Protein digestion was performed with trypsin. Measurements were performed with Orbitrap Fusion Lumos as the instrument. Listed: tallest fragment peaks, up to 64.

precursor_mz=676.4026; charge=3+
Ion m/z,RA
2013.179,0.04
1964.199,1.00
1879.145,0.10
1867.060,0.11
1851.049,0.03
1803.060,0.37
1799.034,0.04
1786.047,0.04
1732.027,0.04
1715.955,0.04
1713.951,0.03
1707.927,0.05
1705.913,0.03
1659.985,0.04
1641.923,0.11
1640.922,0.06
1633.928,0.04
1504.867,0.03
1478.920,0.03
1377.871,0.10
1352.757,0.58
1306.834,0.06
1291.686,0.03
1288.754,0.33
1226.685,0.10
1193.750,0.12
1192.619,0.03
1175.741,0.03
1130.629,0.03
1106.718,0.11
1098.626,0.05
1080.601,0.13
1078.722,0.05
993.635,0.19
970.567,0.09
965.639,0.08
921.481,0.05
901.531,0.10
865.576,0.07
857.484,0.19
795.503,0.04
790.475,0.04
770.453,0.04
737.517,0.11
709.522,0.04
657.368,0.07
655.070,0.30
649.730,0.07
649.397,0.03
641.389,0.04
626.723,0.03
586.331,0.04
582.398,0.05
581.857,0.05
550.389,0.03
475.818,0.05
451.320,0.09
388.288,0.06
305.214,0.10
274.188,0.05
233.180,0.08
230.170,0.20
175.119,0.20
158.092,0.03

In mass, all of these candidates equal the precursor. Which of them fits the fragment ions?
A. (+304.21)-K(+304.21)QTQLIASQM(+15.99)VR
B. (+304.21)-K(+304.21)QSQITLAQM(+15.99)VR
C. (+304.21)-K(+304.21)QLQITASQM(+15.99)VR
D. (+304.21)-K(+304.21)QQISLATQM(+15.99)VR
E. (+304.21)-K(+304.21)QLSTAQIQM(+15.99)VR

Candidate D. The matched b and y ions number 5 for A, 6 for B, 7 for C, 11 for D and 5 for E.

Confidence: 99%
Labelled peaks:
y1+ 175.119
y2+ 274.188
y8+ 921.481
b1+ 737.517
b2+ 865.576
b3+ 993.635
b4+ 1106.718
b5+ 1193.750
b6+ 1306.834
b7+ 1377.871
b8+ 1478.920
y1-NH3+ 158.092
y5-CH4SO+ 586.331
y6-CH4SO+ 657.368
y7-CH4SO+ 770.453
y8-CH4SO+ 857.484
y9-CH4SO+ 970.567
y10-CH4SO+ 1098.626
y11-CH4SO+ 1226.685
b5-H2O+ 1175.741
a1+ 709.522
a3+ 965.639
a4+ 1078.722
p-CH4SO+++ 655.070
whole tag 305.214